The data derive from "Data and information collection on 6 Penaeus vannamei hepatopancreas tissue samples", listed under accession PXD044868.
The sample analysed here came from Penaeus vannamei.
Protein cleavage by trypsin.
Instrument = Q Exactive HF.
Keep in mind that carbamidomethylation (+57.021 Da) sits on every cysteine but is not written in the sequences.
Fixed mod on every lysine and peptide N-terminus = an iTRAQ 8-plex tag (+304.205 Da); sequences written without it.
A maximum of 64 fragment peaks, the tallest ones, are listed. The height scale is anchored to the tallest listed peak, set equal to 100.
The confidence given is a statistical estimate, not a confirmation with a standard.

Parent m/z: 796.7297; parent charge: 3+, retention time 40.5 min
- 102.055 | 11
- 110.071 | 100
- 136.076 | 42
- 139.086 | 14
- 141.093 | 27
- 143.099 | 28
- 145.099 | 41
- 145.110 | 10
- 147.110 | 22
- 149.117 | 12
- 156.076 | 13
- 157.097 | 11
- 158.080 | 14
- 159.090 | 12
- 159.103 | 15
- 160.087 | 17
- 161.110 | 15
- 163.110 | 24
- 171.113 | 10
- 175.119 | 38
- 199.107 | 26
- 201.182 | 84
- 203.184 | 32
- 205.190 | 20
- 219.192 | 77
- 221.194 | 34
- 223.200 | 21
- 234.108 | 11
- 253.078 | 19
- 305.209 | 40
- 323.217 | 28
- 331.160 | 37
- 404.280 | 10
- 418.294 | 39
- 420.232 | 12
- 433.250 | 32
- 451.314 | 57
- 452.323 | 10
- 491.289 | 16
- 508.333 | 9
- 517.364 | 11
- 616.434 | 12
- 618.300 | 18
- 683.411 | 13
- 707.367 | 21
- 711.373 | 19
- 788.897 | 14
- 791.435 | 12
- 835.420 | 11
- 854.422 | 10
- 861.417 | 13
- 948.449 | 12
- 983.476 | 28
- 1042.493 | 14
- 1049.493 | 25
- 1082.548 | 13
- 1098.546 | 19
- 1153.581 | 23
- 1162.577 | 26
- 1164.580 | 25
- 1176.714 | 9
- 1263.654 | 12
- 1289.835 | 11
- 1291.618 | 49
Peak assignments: y1 at 451.314, y3 at 683.411, y7 at 1098.546, y8 2+ at 618.300, b1 at 491.289, b3 at 707.367, b4 at 854.422, b5 at 983.476, b6 at 1082.548, b7 at 1153.581, E immonium at 102.055, H immonium at 110.071, W immonium at 159.090
Call: WTDFEVAHGNEDTMK (99%)
Formula: C91[13C]14H158N26[15N]2O33S; Theoretical neutral mass: 2387.1677 Da; Precursor error: -0.2 ppm; Explained intensity: 22%; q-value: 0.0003; Protein match: Putative XPA-binding protein (C7M84_012299, A0A3R7PKH5); Organism: Penaeus vannamei; Observed mass: 2387.167 Da